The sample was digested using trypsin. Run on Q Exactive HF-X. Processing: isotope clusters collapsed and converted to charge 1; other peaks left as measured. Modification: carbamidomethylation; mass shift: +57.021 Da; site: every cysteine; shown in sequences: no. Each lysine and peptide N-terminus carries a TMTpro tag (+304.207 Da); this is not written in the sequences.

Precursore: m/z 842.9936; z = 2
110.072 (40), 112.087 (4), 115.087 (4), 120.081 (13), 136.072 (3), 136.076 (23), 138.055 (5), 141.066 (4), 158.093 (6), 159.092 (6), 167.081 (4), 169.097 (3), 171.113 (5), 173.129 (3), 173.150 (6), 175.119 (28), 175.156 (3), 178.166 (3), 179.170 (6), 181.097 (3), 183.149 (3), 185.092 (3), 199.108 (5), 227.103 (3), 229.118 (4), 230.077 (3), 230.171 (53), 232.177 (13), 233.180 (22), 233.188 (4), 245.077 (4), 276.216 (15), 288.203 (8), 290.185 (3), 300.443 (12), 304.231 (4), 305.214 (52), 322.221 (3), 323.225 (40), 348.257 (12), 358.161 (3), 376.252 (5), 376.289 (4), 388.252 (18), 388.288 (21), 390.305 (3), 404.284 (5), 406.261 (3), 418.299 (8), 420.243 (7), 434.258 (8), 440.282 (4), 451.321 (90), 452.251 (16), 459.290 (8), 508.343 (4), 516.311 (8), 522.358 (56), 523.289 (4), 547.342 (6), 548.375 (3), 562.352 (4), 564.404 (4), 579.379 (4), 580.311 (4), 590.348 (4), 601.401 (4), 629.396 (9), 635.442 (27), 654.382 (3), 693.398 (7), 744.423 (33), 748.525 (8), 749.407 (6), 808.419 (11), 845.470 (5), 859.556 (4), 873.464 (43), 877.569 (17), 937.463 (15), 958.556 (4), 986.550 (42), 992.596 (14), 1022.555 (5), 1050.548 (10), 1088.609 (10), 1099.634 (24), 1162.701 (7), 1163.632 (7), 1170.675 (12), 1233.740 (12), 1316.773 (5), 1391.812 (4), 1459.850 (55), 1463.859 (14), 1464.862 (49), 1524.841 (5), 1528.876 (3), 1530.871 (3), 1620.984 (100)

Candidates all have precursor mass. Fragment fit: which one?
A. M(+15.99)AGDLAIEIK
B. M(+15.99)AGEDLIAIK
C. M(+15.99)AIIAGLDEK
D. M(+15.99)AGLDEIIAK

D: M(+15.99)AGLDEIIAK. Tally of matched b and y ions: 9 for A, 11 for B, 5 for C and 16 for D.

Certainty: 99%
Fragment assignments:
y1	451.321
y2	522.358
y3	635.442
y4	748.525
y5	877.569
y6	992.596
y8	1162.701
y9	1233.740
b1	452.251
b2	523.289
b3	580.311
b4	693.398
b5	808.419
b6	937.463
b7	1050.548
b8	1163.632
y5-H2O	859.556
b2-CH4SO	459.290
b3-CH4SO	516.311
b4-CH4SO	629.396
b5-CH4SO	744.423
b6-CH4SO	873.464
b7-CH4SO	986.550
b8-CH4SO	1099.634
b9-CH4SO	1170.675
a7	1022.555
LDE internal	358.161
tag ion	305.214